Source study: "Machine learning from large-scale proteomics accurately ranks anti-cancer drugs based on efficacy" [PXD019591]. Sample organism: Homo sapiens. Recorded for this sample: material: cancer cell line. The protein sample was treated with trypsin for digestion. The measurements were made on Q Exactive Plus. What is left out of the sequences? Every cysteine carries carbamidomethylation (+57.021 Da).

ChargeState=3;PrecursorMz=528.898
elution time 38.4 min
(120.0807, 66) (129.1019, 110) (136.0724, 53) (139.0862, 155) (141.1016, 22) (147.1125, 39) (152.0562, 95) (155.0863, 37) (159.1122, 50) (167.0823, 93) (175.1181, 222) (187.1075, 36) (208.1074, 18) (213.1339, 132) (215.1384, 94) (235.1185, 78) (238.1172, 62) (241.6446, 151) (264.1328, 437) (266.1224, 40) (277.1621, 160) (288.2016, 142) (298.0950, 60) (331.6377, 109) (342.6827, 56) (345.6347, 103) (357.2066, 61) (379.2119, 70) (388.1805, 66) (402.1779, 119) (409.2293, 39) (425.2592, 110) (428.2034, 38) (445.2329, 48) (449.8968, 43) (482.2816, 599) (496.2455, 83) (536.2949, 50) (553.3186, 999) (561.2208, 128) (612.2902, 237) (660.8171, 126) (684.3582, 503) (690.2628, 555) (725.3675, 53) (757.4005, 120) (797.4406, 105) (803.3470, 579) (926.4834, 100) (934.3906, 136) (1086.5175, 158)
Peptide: S[Phospho]PPHCELMAGHLR
P(correct): 0.99
Competing matches: n/a
Monoisotopic mass: 1583.6738 Da
From protein: Calcium homeostasis endoplasmic reticulum protein (CHERP, Q8IWX8)
Taxon: Homo sapiens
Order not shown by the fragments: S1-P2
Interpreted peaks: 167.0823: b2-H3PO4, 175.1181: y1, 213.1339: y3 2+, 235.1185: int PH, 241.6446: y4 2+, 264.1328: b3-H3PO4, 266.1224: int AGH, 277.1621: y5 2+, 288.2016: y2, 298.0950: int HC, 342.6827: y6 2+, 345.6347: b6-H3PO4 2+, 402.1779: b7-H3PO4 2+, 425.2592: y3, 482.2816: y4, 536.2949: y5-NH3, 553.3186: y5, 561.2208: b5-H3PO4, 612.2902: y10 2+, 660.8171: y11 2+, 684.3582: y6, 690.2628: b6-H3PO4, 797.4406: y7, 803.3470: b7-H3PO4, 926.4834: y8, 934.3906: b8-H3PO4, 1086.5175: y9